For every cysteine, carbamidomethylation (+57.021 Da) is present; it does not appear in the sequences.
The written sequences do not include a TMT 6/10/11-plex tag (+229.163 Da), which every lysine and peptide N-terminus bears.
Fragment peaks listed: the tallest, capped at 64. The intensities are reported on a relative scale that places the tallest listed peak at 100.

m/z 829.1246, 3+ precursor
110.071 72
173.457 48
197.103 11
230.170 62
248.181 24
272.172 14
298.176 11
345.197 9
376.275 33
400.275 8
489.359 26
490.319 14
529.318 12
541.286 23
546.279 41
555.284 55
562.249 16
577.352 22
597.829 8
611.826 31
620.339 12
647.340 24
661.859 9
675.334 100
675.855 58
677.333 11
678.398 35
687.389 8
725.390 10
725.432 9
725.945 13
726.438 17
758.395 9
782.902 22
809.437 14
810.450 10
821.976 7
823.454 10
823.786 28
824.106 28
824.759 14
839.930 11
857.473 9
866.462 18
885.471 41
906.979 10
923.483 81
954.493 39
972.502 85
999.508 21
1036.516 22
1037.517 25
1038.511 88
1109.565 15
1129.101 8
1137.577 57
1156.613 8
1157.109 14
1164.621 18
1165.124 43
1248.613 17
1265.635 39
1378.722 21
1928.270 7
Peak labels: 376.275 -> y1 | 489.359 -> y2 | 725.432 -> y8++ | 400.275 -> b2 | 529.318 -> b3 | 687.389 -> b5 | 1036.516 -> b8 | 823.454 -> prec-NH3+++ | 230.170 -> intact tag | 823.786 -> prec-NH3+++ iso1 | 1037.517 -> b8 iso1
Proposed sequence: GIEGTYADLCTNKDLK 0.90
Modified residues: only the fixed ones | Elemental formula: C100[13C]12H184N23[15N]3O34S | Precursor mass error: +0.7 ppm | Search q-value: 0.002 | Species: Homo sapiens | Observed mass: 2484.352 Da | Order not fixed by the main ion series: G1-I2, G4-T5, Y6-D8, L9-D14

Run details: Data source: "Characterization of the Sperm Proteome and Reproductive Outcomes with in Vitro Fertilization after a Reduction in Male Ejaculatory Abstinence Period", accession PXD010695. In terms of species, the sample is from Homo sapiens. Recorded for this sample: material: sperm from semen; clinical group: normal. Cleaved with trypsin. Spectra from Orbitrap Fusion, fragmentation method HCD.